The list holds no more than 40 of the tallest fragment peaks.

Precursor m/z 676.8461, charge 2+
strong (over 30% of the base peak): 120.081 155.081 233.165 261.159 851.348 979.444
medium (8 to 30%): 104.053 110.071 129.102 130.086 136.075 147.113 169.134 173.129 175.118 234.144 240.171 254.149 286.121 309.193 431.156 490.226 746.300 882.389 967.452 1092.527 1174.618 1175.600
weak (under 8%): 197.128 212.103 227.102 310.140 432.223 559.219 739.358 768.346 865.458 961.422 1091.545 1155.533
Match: FLIPNASQPESK with a sodium ion in place of a proton (+21.982 Da) (unlocalised)
How sure: fairly confident
Source protein: 14-3-3 protein zeta/delta (Ywhaz, P63101) | Position in protein: 104-115 | Species: Mus musculus
Peak identities:
  147.113 y(1)
  234.144 y(2)
  768.346 y(7)
  882.389 y(8)
  979.444 y(9)
  490.226 y(9)++
  1092.527 y(10)
  261.159 b(2)
  129.102 y(1)-H2O
  130.086 y(1)-NH3
  233.165 a(2)
  212.103 int. PN
  120.081 Imm-F

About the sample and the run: Material from Mus musculus was analysed. The study asks which hippocampal proteins change during kainate-induced epileptogenesis in mice, and how two putative antiepileptogenic drugs (PSD95BP and the iNOS inhibitor 1400W) modify these changes. Mice received kainic acid or water (control), then PSD95BP, 1400W or vehicle, with n=4 per group. Hippocampi were collected 7 days after status epilepticus for label-free proteomics. Conditions of this sample: strain: C57BL/6J; material: hippocampus; time: 7 days after status epilepticus induction. The proteins underwent trypsin digestion. Instrument = Q Exactive.